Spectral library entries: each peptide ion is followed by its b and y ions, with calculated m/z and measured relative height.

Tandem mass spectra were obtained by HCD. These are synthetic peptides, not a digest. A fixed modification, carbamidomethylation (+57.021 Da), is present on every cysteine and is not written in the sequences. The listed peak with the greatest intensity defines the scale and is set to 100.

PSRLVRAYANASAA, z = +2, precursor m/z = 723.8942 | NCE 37
161.092	75	y2
185.092	36	b2
341.193	38	b3
507.796	31	b9(2+)
553.346	23	b5
564.817	82	b10(2+)
600.336	36	b11(2+)
631.852	30	y12(2+)
643.852	100	b12(2+)
675.368	40	y13(2+)
679.370	49	b13(2+)
1106.595	52	y11

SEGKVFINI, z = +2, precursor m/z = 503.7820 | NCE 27
132.102	54	y1
217.082	86	b2
246.145	77	y2
274.103	4	b3
324.671	3	b6(2+)
359.229	7	y3
381.213	3	b7(2+)
402.198	12	b4
438.235	11	b8(2+)
501.267	32	b5
506.297	5	y4
648.335	56	b6
761.419	93	b7
790.482	100	y7
875.462	49	b8
919.525	2	y8

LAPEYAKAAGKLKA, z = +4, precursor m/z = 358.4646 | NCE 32
166.121	2	y3(2+)
185.128	63	b2
218.150	73	y2
258.679	11	y5(2+)
294.197	22	y6(2+)
329.716	17	y7(2+)
331.234	27	y3
393.763	34	y8(2+)
416.243	100	y12(3+)
429.282	22	y9(2+)
459.329	9	y4
510.814	45	y10(2+)
516.350	56	y5
575.335	42	y11(2+)
587.388	65	y6
623.861	14	y12(2+)
658.425	68	y7
786.520	20	y8
857.557	13	y9
915.493	5	b9
1020.620	3	y10

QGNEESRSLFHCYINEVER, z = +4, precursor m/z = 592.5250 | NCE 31
175.119	37	y1
186.087	10	b2
304.162	34	y2
403.230	40	y3
429.202	8	b11(3+)
532.273	35	y4
541.750	9	y8(2+)
574.770	3	b10(2+)
603.962	35	y14(3+)
610.280	13	y9(2+)
643.300	7	b11(2+)
646.315	100	y5
646.976	21	y15(3+)
689.990	15	y16(3+)
728.004	16	y17(3+)
747.011	34	y18(3+)
759.400	44	y6
783.872	8	y12(2+)
801.349	7	b7
861.389	3	b14(2+)
905.439	6	y14(2+)
922.463	27	y7
1082.494	23	y8

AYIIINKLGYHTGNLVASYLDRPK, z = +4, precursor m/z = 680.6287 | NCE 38
147.113	6	y1
200.637	1	y3(2+)
235.108	100	b2
244.166	13	y2
258.150	2	y4(2+)
314.692	7	y5(2+)
348.192	66	b3
350.198	1	y9(3+)
396.224	9	y6(2+)
400.267	36	y3
439.740	9	y7(2+)
461.276	19	b4
475.259	6	y8(2+)
515.294	38	y4
520.284	1	b14(3+)
524.793	2	y9(2+)
574.360	4	b5
628.378	52	y5
643.866	2	b11(2+)
694.390	3	b12(2+)
717.391	2	y13(2+)
722.901	2	b13(2+)
779.922	24	b14(2+)
785.920	5	y14(2+)
791.441	24	y6
836.464	10	b15(2+)
867.452	1	y15(2+)
878.473	44	y7
895.963	6	y16(2+)
929.582	2	b8
949.510	61	y8
952.505	6	y17(2+)
1016.552	3	y18(2+)
1048.579	13	y9
1073.574	4	y19(2+)
1130.116	2	y20(2+)
1149.667	2	b10
1161.663	3	y10
1275.706	2	y11
1324.732	3	y23(2+)
1332.727	5	y12
1433.775	4	y13
1570.834	2	y14

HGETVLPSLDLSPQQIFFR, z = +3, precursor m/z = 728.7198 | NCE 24
175.119	8	y1
319.169	3	b6(2+)
322.187	7	y2
367.695	2	b7(2+)
411.211	4	b8(2+)
468.259	69	y7(2+)
469.256	22	y3
511.775	22	y8(2+)
524.246	11	b5
525.267	16	b10(2+)
568.317	3	y9(2+)
581.809	11	b11(2+)
625.325	15	b12(2+)
625.830	12	y10(2+)
637.330	78	b6
682.372	3	y11(2+)
710.398	9	y5
774.414	9	y13(2+)
801.910	2	b15(2+)
821.415	8	b8
838.457	6	y6
858.452	3	b16(2+)
934.499	9	b9
935.510	100	y7
1022.542	44	y8
1049.526	50	b10
1135.626	5	y9
1162.610	7	b11
1249.642	15	b12
1250.653	19	y10

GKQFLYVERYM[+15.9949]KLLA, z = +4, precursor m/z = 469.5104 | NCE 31
186.124	14	b2
203.139	27	y2
287.671	5	b5(2+)
314.182	15	b3
316.223	3	y3
347.192	2	y8(3+)
380.214	6	y9(3+)
434.569	5	y10(3+)
444.318	4	y4
455.763	10	y7(2+)
461.251	70	b4
520.284	59	y8(2+)
521.286	11	y12(3+)
558.301	4	b13(3+)
569.818	100	y9(2+)
574.335	35	b5
591.353	5	y5
651.350	74	y10(2+)
707.892	4	y11(2+)
737.398	8	b6
909.503	2	y14(2+)
1039.560	2	y8

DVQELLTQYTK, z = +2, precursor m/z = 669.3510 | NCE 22
147.113	16	y1
215.103	40	b2
248.160	19	y2
343.161	42	b3
411.224	28	y3
433.753	2	y7(2+)
472.204	62	b4
539.282	31	y4
562.303	96	y9(2+)
585.288	56	b5
611.838	3	y10(2+)
640.330	100	y5
698.372	33	b6
753.414	99	y6
799.420	13	b7
866.498	58	y7
927.478	4	b8
995.541	74	y8
1090.542	8	b9
1123.599	38	y9
1191.589	6	b10

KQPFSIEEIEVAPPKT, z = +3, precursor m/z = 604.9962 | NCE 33
120.066	2	y1
221.637	4	y4(2+)
248.160	4	y2
257.155	4	y5(2+)
257.161	4	b2
294.661	1	b5(2+)
306.689	1	y6(2+)
345.213	14	y3
351.203	1	b6(2+)
354.214	1	b3
415.724	2	b7(2+)
427.753	1	y8(2+)
442.266	100	y4
480.245	5	b8(2+)
501.282	2	b4
513.303	20	y5
536.787	1	b9(2+)
588.314	6	b5
601.309	2	b10(2+)
612.372	8	y6
650.843	1	b11(2+)
701.398	7	b6
741.414	12	y7
830.441	7	b7
854.498	3	y8
959.483	18	b8
983.541	2	y9
1072.567	4	b9
1112.583	1	y10
1201.610	5	b10

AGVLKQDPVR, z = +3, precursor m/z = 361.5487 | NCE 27
129.066	13	b2
175.119	17	y1
186.124	7	y3(2+)
228.134	6	b3
243.637	1	y4(2+)
274.187	5	y2
307.666	1	y5(2+)
341.218	1	b4
356.703	1	b7(2+)
371.240	100	y3
371.714	38	y6(2+)
428.256	41	y7(2+)
469.313	1	b5
477.790	11	y8(2+)
486.267	21	y4
506.301	52	y9(2+)
614.326	56	y5
712.399	1	b7
742.421	23	y6
855.505	7	y7

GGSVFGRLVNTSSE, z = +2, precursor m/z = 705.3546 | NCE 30
148.060	51	y1
202.082	18	b3
235.092	100	y2
301.151	15	b4
322.124	24	y3
387.716	1	b8(2+)
423.172	12	y4
437.251	2	b9(2+)
448.219	4	b5
494.272	3	b10(2+)
537.215	12	y5
544.796	9	b11(2+)
555.283	2	y10(2+)
588.312	2	b12(2+)
604.817	3	y11(2+)
636.284	2	y6
661.342	20	b7
774.426	20	b8
873.494	80	b9
905.469	5	y8
962.490	44	y9
987.537	46	b10
1088.585	29	b11
1109.559	61	y10
1175.617	41	b12
1208.627	2	y11
1262.649	6	b13